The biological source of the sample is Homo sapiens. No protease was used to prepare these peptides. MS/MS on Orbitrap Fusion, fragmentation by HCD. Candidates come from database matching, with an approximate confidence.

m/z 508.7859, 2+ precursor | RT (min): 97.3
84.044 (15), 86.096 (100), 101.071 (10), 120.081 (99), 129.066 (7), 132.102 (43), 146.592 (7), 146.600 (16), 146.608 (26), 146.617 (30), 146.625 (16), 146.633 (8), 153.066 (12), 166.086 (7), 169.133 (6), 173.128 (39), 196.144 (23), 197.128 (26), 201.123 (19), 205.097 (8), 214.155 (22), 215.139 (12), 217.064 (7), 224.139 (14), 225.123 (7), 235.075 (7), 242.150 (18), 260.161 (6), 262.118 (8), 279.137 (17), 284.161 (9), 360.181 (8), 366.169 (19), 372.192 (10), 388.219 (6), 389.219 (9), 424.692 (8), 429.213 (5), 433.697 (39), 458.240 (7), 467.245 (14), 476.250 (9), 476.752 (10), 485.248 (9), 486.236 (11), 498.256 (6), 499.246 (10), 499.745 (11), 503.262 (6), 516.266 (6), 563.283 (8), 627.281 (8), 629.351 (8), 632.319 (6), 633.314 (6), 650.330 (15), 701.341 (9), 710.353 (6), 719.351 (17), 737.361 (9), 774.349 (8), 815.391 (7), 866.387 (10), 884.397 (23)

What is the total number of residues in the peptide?
9 amino acid residues.

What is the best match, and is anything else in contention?
SIDVTLQQL (near certain, 99%)

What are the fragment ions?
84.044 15 imm. Q-NH3
86.096 100 imm. L/I
101.071 10 imm. Q
120.081 99 ?
129.066 7 ?
132.102 43 y1
146.592 7 ?
146.600 16 ?
146.608 26 ?
146.617 30 ?
146.625 16 ?
146.633 8 ?
153.066 12 ?
166.086 7 ?
169.133 6 ?
173.128 39 a2
196.144 23 ?
197.128 26 ?
201.123 19 b2
205.097 8 ?
214.155 22 ?
215.139 12 ?
217.064 7 ?
224.139 14 ?
225.123 7 ?
235.075 7 ?
242.150 18 ?
260.161 6 y2
262.118 8 ?
279.137 17 ?
284.161 9 ?
360.181 8 ?
366.169 19 ?
372.192 10 ?
388.219 6 y3
389.219 9 ?
424.692 8 ?
429.213 5 ?
433.697 39 ?
458.240 7 ?
467.245 14 ?
476.250 9 ?
476.752 10 ?
485.248 9 ?
486.236 11 ?
498.256 6 b5-H2O
499.246 10 ?
499.745 11 ?
503.262 6 ?
516.266 6 b5
563.283 8 ?
627.281 8 ?
629.351 8 b6
632.319 6 ?
633.314 6 ?
650.330 15 ?
701.341 9 ?
710.353 6 ?
719.351 17 ?
737.361 9 ?
774.349 8 ?
815.391 7 ?
866.387 10 ?
884.397 23 ?
Likely co-fragmented peptide: QLFGGFSM[Oxidation]L [z=2] - b2 242.150, y2 279.137, y3 366.169, b3 389.219, b5 503.262, y6 627.281, b6 650.330, b7 737.361, y7 774.349, b8 884.397